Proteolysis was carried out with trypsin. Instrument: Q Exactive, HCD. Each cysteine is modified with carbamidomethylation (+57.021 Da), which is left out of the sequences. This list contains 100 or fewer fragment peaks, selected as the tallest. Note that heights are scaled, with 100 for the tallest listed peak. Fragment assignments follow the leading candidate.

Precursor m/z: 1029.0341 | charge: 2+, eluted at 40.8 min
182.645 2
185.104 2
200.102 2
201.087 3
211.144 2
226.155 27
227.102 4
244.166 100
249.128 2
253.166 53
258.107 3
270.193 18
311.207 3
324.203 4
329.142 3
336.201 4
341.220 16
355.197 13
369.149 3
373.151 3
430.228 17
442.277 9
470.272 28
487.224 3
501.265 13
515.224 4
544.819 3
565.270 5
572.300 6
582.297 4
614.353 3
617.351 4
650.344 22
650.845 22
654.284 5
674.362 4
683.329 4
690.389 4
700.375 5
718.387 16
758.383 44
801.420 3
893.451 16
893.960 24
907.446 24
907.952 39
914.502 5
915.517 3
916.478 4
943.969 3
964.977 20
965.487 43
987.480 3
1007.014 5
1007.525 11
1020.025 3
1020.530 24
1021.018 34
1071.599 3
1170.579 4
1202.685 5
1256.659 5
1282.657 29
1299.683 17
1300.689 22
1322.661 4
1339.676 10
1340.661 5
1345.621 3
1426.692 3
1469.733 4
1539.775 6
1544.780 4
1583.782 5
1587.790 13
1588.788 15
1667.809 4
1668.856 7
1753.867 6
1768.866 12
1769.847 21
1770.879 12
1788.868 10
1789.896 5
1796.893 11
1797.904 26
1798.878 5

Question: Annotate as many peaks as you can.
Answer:
mz,ion
244.166,y2 +PK
430.228,y4 +GE
501.265,y5 +A
572.300,y6 +A
758.383,y7 +W
1339.676,y12
1587.790,y14 +FT
270.193,b2 +IR
470.272,b4 +AE
718.387,b6 +FT
914.502,b8 +PV
1299.683,b11 +RND
650.344,b11++
907.446,b16++
226.155,y2-H2O
355.197,y3-H2O
1322.661,y12-NH3
1769.847,y16-H2O
253.166,b2-NH3
324.203,b3-NH3
700.375,b6-H2O
1282.657,b11-NH3
1539.775,b13-NH3
1667.809,b15-NH3
1796.893,b16-NH3
442.277,a4
690.389,a6
1020.025,precursor-H2O++
1020.530,precursor-NH3++
200.102,AAG internal
201.087,AE internal
227.102,EP internal
258.107,AGE internal
373.151,DWA internal
582.297,PVRND internal
650.845,b11++ M+1
907.952,b16++ M+1
1300.689,b11 M+1
1588.788,y14 M+1

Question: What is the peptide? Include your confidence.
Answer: IRAEFTPVRNDWAAGEPK
Confidence in the match: 99%

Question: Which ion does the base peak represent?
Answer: Peak at m/z 244.166, assigned y2: the last 2 residues (PK), charge 1+.

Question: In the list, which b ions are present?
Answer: b2, b4, b6, b8, b11 and b16.